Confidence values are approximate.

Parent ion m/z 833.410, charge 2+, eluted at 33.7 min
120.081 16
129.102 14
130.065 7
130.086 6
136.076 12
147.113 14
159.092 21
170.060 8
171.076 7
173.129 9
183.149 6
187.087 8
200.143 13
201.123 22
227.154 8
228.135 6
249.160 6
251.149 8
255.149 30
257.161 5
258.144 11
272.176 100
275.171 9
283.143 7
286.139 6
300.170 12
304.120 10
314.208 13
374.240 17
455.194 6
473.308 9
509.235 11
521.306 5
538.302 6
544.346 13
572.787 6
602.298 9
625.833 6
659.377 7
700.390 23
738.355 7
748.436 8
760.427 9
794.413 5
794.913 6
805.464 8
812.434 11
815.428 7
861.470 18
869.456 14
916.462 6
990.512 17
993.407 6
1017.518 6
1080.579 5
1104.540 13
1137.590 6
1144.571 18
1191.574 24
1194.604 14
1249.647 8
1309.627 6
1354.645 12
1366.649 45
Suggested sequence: WIGDGFETTDAVVQK, probability 99%
Calculated mass: 1664.8046 Da
Cleavages seen: 13 of 14
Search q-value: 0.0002
Order not fixed by the main ion series: W1-I2
Ion assignments: a(2) = 272.18, y(13) = 1366.65, immonium W = 159.09, y(8) = 861.47, y(3) = 374.24, y(9) = 990.51, immonium F = 120.08, y(11) = 1194.60, y(1) = 147.11, y(1)-H2O = 129.10, y(5) = 544.35, b(2) = 300.17, y(2)-NH3 = 258.14, y(7) = 760.43, y(2) = 275.17, y(4) = 473.31, y(6) = 659.38, y(1)-NH3 = 130.09, y(12) = 1309.63, int. IGD = 286.14, int. VQ = 228.14, y(10) = 1137.59, y(2)-H2O = 257.16

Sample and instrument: The origin of the sample is Pocillopora acuta. The sample: material: whole larvae (pool of 10); time: stage 4 settler. Proteins were digested with trypsin. The spectra come from Q Exactive HF, and fragmentation was by HCD.